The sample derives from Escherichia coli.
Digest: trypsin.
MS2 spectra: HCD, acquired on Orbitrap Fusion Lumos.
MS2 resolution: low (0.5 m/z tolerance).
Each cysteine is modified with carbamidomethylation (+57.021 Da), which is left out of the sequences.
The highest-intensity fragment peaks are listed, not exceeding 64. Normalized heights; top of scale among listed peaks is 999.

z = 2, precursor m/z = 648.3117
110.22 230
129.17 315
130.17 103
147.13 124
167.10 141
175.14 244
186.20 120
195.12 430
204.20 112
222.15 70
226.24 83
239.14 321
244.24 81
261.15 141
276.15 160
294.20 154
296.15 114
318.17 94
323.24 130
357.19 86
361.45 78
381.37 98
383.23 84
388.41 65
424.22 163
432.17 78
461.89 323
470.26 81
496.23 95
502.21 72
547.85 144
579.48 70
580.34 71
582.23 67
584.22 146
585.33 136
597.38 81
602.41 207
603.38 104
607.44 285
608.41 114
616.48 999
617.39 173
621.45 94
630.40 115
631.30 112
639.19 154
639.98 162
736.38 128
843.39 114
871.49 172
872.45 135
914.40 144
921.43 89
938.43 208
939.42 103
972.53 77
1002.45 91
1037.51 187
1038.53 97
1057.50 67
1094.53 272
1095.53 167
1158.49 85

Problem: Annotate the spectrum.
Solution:
- 175.14: y(1)
- 1002.45: y(8)
- 502.21: y(8)++
- 1158.49: y(10)
- 195.12: b(2)
- 294.20: b(3)
- 381.37: b(4)
- 496.23: b(5)
- 276.15: b(3)-H2O
- 167.10: a(2)
- 639.19: parent-H2O++

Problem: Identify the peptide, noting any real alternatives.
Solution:
1. HGVSDEHIVM(ox)R	near certain, 99%

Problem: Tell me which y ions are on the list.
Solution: y1, y8 and y10.

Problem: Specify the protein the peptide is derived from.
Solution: Sulfite reductase [NADPH] hemoprotein beta-component (cysI, Q8X7U2), residues 465 to 475.